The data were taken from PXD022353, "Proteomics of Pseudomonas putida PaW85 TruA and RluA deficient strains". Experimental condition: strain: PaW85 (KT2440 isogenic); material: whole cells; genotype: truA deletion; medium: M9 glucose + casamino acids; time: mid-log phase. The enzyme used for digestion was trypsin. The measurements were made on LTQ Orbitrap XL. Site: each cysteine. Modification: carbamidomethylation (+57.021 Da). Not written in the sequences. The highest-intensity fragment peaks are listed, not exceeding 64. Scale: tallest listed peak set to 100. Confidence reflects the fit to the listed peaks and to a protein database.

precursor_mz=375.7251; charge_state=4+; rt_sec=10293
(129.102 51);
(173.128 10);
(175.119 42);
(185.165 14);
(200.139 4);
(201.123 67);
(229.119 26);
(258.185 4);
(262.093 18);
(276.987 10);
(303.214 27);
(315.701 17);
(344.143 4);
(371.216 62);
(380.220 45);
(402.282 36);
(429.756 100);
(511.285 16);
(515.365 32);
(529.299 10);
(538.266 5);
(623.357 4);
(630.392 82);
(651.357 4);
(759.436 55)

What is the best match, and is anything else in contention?
1. AKLESLVEDLVKR (99%)

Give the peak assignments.
173.128 = internal SL-28, 175.119 = y1, 200.139 = b2, 201.123 = internal SL, 229.119 = internal VE, 258.185 = y4^2, 303.214 = y2, 315.701 = y5^2, 344.143 = internal VED, 380.220 = y6^2, 402.282 = y3, 429.756 = y7^2, 511.285 = b5-18, 515.365 = y4, 529.299 = b5, 630.392 = y5, 759.436 = y6

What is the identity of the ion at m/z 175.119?
Ion y1 is the peak at m/z 175.119: the last residue (R), charge 1+.

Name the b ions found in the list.
b2 and b5.

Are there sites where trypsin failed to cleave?
Yes, 2: after K2 and K12.